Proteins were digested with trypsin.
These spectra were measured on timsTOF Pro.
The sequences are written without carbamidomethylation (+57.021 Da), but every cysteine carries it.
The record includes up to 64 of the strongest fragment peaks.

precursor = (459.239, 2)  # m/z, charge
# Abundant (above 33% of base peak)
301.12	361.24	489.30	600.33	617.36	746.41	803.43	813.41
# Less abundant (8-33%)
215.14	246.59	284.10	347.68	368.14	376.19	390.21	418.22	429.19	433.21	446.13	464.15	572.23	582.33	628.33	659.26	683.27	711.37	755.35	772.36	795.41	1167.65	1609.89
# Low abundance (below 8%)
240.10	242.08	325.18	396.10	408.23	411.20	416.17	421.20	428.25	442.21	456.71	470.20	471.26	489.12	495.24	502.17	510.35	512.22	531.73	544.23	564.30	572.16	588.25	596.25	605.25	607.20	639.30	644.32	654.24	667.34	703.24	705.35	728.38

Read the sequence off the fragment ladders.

Precursor (2+) at m/z 459.239: neutral mass 916.463 Da.

y ladder, starting at 19.018 for water plus a proton, read from the C-terminus:
y? 361.24: +342.22 = an unassigned stretch
y? 489.30: +128.06 = Q
y? 617.36: +128.06 = Q
y? 746.41: +129.05 = E
y? 803.43: +57.02 = G
Gap between the last y ion and the whole peptide (MH+): 114.04 = N

Result: NGEQQ(342.22 Da), incomplete where a mass is shown.

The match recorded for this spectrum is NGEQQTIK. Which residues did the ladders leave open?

342.22 = TIK (calculated 342.227)
Total: 916.461 Da calculated, 916.463 Da from the precursor.

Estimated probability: 99%
Peak labels: [(301.12, "b3"), (361.24, "y3"), (471.26, "internal QQTI"), (489.30, "y4"), (600.33, "y5-NH3"), (617.36, "y5"), (746.41, "y6"), (803.43, "y7")]